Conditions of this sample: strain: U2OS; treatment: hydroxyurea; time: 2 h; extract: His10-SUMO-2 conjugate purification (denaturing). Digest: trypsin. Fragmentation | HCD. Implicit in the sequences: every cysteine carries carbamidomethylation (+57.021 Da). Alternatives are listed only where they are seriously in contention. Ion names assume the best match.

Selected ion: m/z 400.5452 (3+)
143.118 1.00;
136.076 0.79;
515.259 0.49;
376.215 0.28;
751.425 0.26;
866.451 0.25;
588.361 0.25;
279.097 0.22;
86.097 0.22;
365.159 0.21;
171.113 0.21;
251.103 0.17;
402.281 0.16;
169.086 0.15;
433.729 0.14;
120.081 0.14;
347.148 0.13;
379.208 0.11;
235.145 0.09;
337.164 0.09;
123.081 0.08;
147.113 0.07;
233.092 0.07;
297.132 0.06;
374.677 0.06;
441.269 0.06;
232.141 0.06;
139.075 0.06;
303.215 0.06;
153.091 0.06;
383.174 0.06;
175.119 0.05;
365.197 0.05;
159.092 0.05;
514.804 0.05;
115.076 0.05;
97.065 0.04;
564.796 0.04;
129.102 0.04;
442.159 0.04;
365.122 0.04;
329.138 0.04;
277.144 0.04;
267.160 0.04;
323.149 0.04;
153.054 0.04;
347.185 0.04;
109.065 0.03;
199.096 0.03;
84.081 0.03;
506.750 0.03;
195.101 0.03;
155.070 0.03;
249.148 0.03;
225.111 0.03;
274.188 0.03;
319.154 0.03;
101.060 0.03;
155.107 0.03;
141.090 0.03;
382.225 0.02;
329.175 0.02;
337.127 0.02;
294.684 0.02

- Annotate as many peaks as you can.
  147.113 -> y1 +K | 303.215 -> y2 +R | 402.281 -> y3 +V | 588.361 -> y4 +W | 294.684 -> y4++ | 751.425 -> y5 +Y | 376.215 -> y5++ | 866.451 -> y6 +D | 433.729 -> y6++ | 515.259 -> y7++ +Y | 564.796 -> y8++ +V | 171.113 -> b2 +AV | 129.102 -> y1-H2O | 506.750 -> y7-NH3++ | 143.118 -> a2 | 251.103 -> internal YD-CO | 279.097 -> internal YD | 442.159 -> internal YDY | 84.081 -> imm K-NH3 | 136.076 -> imm Y | 159.092 -> imm W

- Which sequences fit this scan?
  AVYDYWVRK
Reliability: confident

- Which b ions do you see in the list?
  b2.